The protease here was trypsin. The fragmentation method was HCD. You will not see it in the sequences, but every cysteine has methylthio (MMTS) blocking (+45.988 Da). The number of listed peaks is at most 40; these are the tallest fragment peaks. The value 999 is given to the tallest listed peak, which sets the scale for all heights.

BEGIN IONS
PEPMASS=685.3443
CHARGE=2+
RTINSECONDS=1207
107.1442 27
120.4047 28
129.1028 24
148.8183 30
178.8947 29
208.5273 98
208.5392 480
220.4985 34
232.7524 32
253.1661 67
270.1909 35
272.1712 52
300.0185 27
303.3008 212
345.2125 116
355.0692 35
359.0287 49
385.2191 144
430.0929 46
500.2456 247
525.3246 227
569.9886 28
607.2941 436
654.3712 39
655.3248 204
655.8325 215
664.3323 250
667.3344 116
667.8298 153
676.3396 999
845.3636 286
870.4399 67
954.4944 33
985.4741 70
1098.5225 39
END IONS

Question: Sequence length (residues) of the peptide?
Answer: Its length is 11 residues.

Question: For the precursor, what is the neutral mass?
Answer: 1368.674 Da. Working: subtract the proton mass 1.00728 from the m/z, then multiply by 2.

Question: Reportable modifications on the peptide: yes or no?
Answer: None to report.

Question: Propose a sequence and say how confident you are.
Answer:
1. IRDDSEEPRPR [0.99]

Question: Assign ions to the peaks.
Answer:
b2-NH3	253.1661
b2	270.1909
y2	272.1712
b3	385.2191
b4	500.2456
y4	525.3246
y5	654.3712
prec-H2O++	676.3396
b7	845.3636
y7	870.4399
y8	985.4741
b9	1098.5225